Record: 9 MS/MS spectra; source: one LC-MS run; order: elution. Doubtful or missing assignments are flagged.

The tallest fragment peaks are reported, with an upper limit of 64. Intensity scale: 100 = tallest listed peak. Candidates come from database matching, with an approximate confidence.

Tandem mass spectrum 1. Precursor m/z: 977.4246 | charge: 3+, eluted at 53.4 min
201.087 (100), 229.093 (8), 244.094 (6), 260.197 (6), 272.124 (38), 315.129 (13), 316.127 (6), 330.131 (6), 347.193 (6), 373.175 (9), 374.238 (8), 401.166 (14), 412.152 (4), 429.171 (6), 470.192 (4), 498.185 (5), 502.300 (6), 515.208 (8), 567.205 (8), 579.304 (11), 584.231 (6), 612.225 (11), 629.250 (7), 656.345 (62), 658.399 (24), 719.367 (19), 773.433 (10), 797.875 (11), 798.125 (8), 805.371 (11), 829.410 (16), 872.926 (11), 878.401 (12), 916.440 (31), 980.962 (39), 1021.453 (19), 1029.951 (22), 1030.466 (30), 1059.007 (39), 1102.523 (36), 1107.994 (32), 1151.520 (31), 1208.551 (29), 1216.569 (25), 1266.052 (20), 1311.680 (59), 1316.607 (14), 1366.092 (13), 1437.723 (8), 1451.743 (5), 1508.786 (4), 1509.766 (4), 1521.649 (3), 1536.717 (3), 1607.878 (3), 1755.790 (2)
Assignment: AEAENNSGVESSGYGS[+79.9663]PGPTWDRGANLK
Assignment confidence: 0.99
Share of listed intensity explained: 85%
Bonds covered: 15 of 27
Residues whose order the peaks leave open: A1-E2, G8-V9, E10-S12, G13-S16, P17-G18, P19-W21, G24-A25, L27-K28
Peak assignments: y2 (260.197), y3 (374.238), y5 (502.300), y6 (658.399), y7 (773.433), y10^2 (579.304), y12 (1311.680), y12^2 (656.345), y16 (1755.790), y16^2 (878.401), y19^2 (1029.951), y21^2 (1107.994), y22^2 (1151.520), y23^2 (1208.551), b2 (201.087), b3 (272.124), b4 (401.166), b5 (515.208), b6 (629.250), y14-H3PO4 (1437.723), y14-H3PO4^2 (719.367), y16-H3PO4^2 (829.410), y17-H3PO4^2 (872.926), y18-H3PO4^2 (916.440), y19-H3PO4^2 (980.962), y19-NH3^2 (1021.453), y21-H3PO4^2 (1059.007), y22-H3PO4^2 (1102.523), y24-H3PO4^2 (1216.569), y26-H3PO4^2 (1316.607), b5-NH3 (498.185), b6-NH3 (612.225), a4 (373.175), internal-NN (229.093), internal-EN (244.094), internal-AEN (315.129), internal-NNS (316.127), internal-EAE (330.131), internal-AENN (429.171)

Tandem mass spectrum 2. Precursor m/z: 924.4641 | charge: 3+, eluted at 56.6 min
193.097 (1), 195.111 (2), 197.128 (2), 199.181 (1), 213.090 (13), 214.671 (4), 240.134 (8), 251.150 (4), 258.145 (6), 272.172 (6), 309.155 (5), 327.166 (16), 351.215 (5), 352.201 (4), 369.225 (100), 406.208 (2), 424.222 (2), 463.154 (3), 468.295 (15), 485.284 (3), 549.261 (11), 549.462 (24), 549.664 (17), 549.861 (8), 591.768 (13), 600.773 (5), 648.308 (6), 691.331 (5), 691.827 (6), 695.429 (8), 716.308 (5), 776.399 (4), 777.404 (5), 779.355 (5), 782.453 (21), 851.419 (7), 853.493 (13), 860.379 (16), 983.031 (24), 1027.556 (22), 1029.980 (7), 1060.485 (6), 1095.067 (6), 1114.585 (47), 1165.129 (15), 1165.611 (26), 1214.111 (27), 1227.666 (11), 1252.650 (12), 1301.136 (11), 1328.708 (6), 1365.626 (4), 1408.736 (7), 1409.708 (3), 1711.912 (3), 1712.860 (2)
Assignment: AVSSPPTS[+79.9663]PRPGSAATISSSASNIVPPR
Assignment confidence: 0.90
Other contenders: AVSSPPT[+79.9663]SPRPGSAATISSSASNIVPPR 0.05
Same sequence; the site is what is uncertain.
Share of listed intensity explained: 62%
Bonds covered: 15 of 27
Protein: Signal recognition particle subunit SRP72 (Srp72, F8VQC1)
Residues whose order the peaks leave open: A1-V2, P5-S8, P9-R10, P11-A15, N23-I24, P27-R28
Peak assignments under the best match: y2 (272.172), y3 (369.225), y4 (468.295), y6 (695.429), y7 (782.453), y8 (853.493), y10 (1027.556), y11 (1114.585), y12 (1227.666), y13 (1328.708), y18 (1711.912), y20^2 (983.031), y24^2 (1214.111), y26^2 (1301.136), b3 (258.145), b10 (1060.485), y3-H2O (351.215), y3-NH3 (352.201), y24-H3PO4^2 (1165.129), b3-H2O (240.134), b4-H2O (327.166), b5-H2O (424.222), b22-H2O^2 (1029.980), internal-VP (197.128)

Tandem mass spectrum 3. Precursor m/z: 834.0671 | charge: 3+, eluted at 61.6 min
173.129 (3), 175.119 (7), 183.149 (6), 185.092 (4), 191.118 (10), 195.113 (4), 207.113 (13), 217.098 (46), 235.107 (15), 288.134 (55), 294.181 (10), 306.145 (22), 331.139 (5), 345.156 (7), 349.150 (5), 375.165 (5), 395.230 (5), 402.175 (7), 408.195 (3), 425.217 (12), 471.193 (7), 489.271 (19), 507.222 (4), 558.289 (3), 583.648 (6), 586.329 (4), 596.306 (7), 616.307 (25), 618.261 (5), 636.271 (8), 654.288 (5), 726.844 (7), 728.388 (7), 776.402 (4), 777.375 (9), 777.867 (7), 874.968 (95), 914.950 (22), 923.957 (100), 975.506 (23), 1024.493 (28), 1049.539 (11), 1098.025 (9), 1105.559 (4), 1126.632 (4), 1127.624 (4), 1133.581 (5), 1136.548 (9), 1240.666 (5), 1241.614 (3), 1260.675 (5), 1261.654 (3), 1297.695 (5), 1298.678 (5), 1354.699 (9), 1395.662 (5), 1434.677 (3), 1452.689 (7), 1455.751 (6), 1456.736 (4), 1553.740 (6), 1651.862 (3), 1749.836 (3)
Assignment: FSAFGGSPPVTGPGSASALRS[+79.9663]PTSGK
Assignment confidence: 0.70
Other contenders: FSAFGGSPPVTGPGSAS[+79.9663]ALRSPTSGK 0.10
Same sequence; the site is what is uncertain.
Peak assignments under the best match: y5 (489.271), y14 (1395.662), y15 (1452.689), y15^2 (726.844), y16 (1553.740), y16^2 (777.375), y18 (1749.836), y19^2 (923.957), y22^2 (1024.493), y23^2 (1098.025), b2 (235.107), b3 (306.145), b7 (654.288), y6-H3PO4 (558.289), y11-H2O (1136.548), y14-H3PO4 (1297.695), y15-H3PO4 (1354.699), y15-H2O (1434.677), y16-H3PO4 (1455.751), y16-H3PO4^2 (728.388), y18-H3PO4 (1651.862), y19-H3PO4^2 (874.968), y19-H2O^2 (914.950), y22-H3PO4^2 (975.506), b2-H2O (217.098), b3-H2O (288.134), b7-H2O (636.271), a2 (207.113), internal-SP (185.092), internal-PP (195.113), internal-PPV (294.181), internal-FGGS (349.150), internal-PPVT (395.230)

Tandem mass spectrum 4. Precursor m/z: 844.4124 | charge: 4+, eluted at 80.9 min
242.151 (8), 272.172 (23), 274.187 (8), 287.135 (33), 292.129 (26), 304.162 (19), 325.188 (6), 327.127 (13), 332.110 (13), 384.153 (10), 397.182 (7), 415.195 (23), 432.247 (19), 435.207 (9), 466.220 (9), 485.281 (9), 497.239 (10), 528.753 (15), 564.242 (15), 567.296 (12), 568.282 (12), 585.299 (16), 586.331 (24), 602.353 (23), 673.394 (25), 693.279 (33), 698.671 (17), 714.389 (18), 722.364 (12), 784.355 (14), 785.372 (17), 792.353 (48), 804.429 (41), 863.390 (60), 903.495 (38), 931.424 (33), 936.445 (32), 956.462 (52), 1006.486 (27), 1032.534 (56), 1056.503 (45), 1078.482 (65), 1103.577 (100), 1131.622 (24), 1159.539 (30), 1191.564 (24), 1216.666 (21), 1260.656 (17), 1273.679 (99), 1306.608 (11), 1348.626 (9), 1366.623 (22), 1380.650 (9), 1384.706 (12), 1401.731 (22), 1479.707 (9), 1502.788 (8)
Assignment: QIKDGGLPEESAHVSSFEVTALSQAVEEMER selected as M+1
Assignment confidence: 0.90
Share of listed intensity explained: 33%
Bonds covered: 13 of 30
Protein: Serine/threonine-protein kinase RIO2 (Riok2, Q9CQS5)
Residues whose order the peaks leave open: Q1-I2, K3-D4, G5-H13, V14-E18, V19-T20, S23-Q24, E30-R31
Peak assignments: y2 (304.162), y3 (435.207), y4 (564.242), y5 (693.279), y6 (792.353), y7 (863.390), y9 (1078.482), y10 (1191.564), y18^2 (1006.486), b2 (242.151), b4 (485.281), b18^2 (956.462), b20^2 (1056.503), y2-NH3 (287.135), b14-H2O^2 (722.364), internal-GGLP (325.188)

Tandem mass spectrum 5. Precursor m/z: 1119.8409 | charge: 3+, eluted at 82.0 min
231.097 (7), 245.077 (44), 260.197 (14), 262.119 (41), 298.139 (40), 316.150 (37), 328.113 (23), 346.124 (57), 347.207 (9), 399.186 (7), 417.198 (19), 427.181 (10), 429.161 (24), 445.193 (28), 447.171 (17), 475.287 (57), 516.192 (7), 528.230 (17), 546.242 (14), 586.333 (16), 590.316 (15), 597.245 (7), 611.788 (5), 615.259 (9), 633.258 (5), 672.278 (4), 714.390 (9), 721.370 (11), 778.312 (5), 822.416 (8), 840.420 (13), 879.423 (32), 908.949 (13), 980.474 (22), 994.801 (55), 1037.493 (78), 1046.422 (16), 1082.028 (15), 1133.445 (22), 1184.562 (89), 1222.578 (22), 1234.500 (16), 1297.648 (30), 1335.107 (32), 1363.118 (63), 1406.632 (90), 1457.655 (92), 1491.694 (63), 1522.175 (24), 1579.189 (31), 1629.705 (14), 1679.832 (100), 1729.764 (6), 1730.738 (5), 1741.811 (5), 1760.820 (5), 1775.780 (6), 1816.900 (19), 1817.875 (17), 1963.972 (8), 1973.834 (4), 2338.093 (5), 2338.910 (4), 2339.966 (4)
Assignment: VTDETS[-18.0106]GCSLTCAQFH[+15.9949]PDGLIFGTGTMDSQIK
Assignment confidence: 0.40
Peak assignments: y2 (260.197), y4 (475.287), y5 (590.316), y8 (879.423), y9 (980.474), y10 (1037.493), y11 (1184.562), y12 (1297.648), y16 (1679.832), y16^2 (840.420), y27^2 (1406.632), y30^2 (1579.189), y31^2 (1629.705), b3 (316.150), b4 (445.193), b5 (546.242), b6 (615.259), b7 (672.278), y25-NH3^2 (1335.107), y26-H2O^2 (1363.118), b3-H2O (298.139), b4-H2O (427.181), b5-H2O (528.230), b6-H2O (597.245), a4 (417.198), internal-ET (231.097), internal-DE (245.077), internal-TDE-H2O (328.113), internal-TDE (346.124), internal-TDET (447.171)

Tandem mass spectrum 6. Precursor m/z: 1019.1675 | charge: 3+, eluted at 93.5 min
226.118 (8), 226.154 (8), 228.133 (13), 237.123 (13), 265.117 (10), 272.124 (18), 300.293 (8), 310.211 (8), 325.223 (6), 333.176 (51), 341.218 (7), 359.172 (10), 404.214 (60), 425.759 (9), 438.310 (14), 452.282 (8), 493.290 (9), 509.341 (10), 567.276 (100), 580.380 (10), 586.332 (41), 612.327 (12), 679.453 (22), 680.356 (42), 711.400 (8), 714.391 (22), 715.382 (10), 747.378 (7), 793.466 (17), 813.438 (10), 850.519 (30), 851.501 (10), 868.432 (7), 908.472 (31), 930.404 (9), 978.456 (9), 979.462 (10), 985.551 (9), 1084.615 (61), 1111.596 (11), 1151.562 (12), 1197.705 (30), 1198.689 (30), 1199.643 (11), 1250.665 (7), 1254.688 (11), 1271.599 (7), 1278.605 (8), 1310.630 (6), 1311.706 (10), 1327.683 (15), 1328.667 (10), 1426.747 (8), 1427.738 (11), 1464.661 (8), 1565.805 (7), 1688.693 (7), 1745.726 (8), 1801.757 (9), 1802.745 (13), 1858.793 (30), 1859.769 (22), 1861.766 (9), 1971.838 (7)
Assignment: KPVIAAVNGYALGGGCE[-18.0106]LAM[+15.9949]MCDIIYAGEK
Assignment confidence: 0.55
Other contenders: KPVIAAVNGYALGGGCE[-18.0106]LAMM[+15.9949]CDIIYAGEK 0.20
Same sequence; the site is what is uncertain.
Peak assignments under the best match: y3 (333.176), y4 (404.214), y5 (567.276), y6 (680.356), y8 (908.472), y17 (1801.757), y18 (1858.793), y19 (1971.838), b2 (226.154), b3 (325.223), b4 (438.310), b5 (509.341), b6 (580.380), b7 (679.453), b9 (850.519), b9^2 (425.759), b11 (1084.615), b12 (1197.705), internal-LGG (228.133), internal-PVI (310.211)

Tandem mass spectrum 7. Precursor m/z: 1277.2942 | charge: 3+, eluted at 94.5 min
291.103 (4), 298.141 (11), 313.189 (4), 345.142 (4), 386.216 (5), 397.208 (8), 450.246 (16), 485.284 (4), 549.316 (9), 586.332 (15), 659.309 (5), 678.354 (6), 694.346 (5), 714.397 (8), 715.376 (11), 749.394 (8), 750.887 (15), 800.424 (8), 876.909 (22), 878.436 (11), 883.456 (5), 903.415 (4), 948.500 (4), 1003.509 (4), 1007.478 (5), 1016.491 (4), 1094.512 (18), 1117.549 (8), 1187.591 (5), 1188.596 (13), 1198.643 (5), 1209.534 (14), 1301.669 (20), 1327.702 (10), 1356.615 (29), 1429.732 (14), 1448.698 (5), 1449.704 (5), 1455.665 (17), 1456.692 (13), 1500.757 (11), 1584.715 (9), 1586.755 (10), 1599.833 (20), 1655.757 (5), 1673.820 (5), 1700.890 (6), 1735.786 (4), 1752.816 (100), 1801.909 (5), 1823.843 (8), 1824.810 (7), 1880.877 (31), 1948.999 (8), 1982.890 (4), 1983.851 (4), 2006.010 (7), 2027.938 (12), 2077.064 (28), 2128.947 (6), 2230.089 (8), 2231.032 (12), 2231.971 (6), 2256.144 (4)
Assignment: LESSSQDRLTALQAVTTFGAPAEVFDSEEAEVFQR selected as M+1
Assignment confidence: 0.99
Share of listed intensity explained: 78%
Bonds covered: 25 of 34
Protein: Bromodomain-containing protein 7 (Brd7, O88665)
Residues whose order the peaks leave open: L1-R8, F33-R35
Peak assignments: y3 (450.246), y4 (549.316), y5 (678.354), y6 (749.394), y7 (878.436), y8 (1007.478), y9 (1094.512), y10 (1209.534), y11 (1356.615), y12 (1455.665), y13 (1584.715), y14 (1655.757), y15 (1752.816), y15^2 (876.909), y16 (1823.843), y17 (1880.877), y18 (2027.938), y19 (2128.947), b8 (903.415), b9 (1016.491), b10 (1117.549), b11 (1188.596), b12 (1301.669), b13 (1429.732), b13^2 (715.376), b14 (1500.757), b14^2 (750.887), b15 (1599.833), b15^2 (800.424), b16 (1700.890), b17 (1801.909), b18 (1948.999), b19 (2006.010), b19^2 (1003.509), b20 (2077.064), b23^2 (1187.591), y15-NH3 (1735.786), internal-PAE (298.141), internal-ALQ (313.189), internal-PAEV (397.208), internal-PAEVFD (659.309)

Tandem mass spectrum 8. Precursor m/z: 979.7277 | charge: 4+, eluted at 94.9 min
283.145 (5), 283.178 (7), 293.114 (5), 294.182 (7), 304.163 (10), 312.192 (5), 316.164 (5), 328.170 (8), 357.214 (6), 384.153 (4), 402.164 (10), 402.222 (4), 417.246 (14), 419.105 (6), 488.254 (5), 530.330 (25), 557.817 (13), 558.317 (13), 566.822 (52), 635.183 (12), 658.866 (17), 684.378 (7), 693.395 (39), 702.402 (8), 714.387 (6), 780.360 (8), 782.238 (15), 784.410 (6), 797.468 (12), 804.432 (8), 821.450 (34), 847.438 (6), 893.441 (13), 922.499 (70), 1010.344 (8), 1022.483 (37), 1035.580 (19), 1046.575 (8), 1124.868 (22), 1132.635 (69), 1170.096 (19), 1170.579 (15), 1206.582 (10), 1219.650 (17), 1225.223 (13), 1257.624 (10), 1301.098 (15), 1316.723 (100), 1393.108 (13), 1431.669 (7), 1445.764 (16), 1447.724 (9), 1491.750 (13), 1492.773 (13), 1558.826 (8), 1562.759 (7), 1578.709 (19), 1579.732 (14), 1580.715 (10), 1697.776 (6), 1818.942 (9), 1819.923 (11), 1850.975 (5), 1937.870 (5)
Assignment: FSCVDCE[-18.0106]PM[+15.9949]VIDKLPFDKYELEPSPLTQYILER
Assignment confidence: 0.20
Other contenders: FSCVD[-18.0106]CEPM[+15.9949]VIDKLPFDKYELEPSPLTQYILER 0.20; FS[-18.0106]CVDCEPM[+15.9949]VIDKLPFDKYELEPSPLTQYILER 0.20; FSCVDCEPM[+15.9949]VID[-18.0106]KLPFDKYELEPSPLTQYILER 0.10
Same sequence; the site is what is uncertain.
Peak assignments under the best match: y2 (304.163), y3 (417.246), y4 (530.330), y5 (693.395), y6 (821.450), y7 (922.499), y8 (1035.580), y9 (1132.635), y9^2 (566.822), y11 (1316.723), y11^2 (658.866), y12 (1445.764), y15 (1850.975), b9 (1010.344), b14 (1578.709), b17 (1937.870), y6-NH3 (804.432), y6-H2O^2 (402.222), y9-H2O^2 (557.817), y12-H2O^2 (714.387), internal-YE (293.114), internal-PLT-H2O (294.182), internal-PLT (312.192), internal-IDK (357.214), internal-PFDK (488.254), internal-PFDKYE (780.360), y9-H2O^2 isotope (558.317)

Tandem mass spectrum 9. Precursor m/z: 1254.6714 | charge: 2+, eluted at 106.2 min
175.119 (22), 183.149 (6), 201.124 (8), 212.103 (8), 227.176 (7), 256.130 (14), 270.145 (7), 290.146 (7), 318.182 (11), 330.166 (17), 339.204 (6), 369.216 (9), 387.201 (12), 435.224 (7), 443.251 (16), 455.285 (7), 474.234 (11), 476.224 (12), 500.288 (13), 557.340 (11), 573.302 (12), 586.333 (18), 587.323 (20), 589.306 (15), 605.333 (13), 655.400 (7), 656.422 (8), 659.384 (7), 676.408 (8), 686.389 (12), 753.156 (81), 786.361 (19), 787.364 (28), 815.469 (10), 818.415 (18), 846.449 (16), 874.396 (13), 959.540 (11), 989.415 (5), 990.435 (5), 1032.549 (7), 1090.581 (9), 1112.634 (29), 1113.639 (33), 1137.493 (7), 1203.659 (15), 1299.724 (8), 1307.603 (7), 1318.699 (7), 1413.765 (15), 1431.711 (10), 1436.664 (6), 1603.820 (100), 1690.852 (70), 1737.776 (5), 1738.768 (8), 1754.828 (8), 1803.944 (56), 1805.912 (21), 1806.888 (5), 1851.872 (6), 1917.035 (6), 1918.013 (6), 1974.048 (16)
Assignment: VSSLFGILSPTSDLMLASVLWDR selected as M+1
Assignment confidence: 0.99
Share of listed intensity explained: 44%
Bonds covered: 14 of 22
Protein: Nuclear pore complex protein Nup133 (Nup133, Q8R0G9)
Residues whose order the peaks leave open: V1-F5, P10-S12, A17-V19
Peak assignments: y1 (175.119), y2 (290.146), y3 (476.224), y4 (589.306), y7 (846.449), y8 (959.540), y9 (1090.581), y10 (1203.659), y11 (1318.699), y14 (1603.820), y15 (1690.852), y16 (1803.944), y17 (1917.035), y18 (1974.048), b3-H2O (256.130), b4-H2O (369.216), b6-H2O (573.302), b7-H2O (686.389), internal-SL (201.124), internal-IL (227.176), internal-LFG (318.182), internal-SSLF (435.224)

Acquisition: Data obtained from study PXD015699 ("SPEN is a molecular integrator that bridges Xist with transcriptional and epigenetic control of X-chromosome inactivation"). In terms of species, the sample is from Mus musculus. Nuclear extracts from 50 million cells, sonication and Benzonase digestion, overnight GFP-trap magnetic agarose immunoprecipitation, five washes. Conditions of this sample: material: nuclear extract; extract: GFP-trap immunoprecipitate. The protein sample was treated with trypsin for digestion. MS/MS on Q Exactive HF-X, fragmentation by HCD.